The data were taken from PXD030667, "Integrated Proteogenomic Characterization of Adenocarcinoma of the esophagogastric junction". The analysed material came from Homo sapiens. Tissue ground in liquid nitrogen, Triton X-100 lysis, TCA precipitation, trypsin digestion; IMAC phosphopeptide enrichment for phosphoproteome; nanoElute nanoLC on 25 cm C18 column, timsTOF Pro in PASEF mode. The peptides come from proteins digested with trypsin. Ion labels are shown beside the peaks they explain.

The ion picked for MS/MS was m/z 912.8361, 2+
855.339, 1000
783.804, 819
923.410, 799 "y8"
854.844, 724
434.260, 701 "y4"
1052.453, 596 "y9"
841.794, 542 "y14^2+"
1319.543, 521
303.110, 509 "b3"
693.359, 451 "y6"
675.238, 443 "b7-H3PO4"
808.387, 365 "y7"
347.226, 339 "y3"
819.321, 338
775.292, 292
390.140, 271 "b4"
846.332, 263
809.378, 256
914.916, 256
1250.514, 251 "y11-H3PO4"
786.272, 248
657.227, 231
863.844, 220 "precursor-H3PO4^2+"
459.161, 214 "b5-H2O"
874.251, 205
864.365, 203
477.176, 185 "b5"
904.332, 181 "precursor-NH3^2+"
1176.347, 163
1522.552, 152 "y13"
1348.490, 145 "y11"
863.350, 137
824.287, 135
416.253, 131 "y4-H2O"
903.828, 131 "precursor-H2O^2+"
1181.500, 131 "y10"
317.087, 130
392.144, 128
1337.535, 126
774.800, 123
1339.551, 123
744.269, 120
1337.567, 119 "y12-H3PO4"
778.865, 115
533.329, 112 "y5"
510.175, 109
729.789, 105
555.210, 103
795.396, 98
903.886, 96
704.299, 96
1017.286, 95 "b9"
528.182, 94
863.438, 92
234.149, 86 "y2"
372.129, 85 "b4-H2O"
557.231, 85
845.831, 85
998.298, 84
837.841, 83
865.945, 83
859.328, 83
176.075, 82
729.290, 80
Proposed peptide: AAC[Carbamidomethyl]SSS[Phospho]EEDDC[Carbamidomethyl]VSLSK - secure, 99%
Share of listed intensity explained: 47%
Cleavages seen: 13 of 15
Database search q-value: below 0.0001
Source protein: Mitochondrial fission regulator 1-like (MTFR1L, Q9H019)
Residues the ladder does not order: S15-K16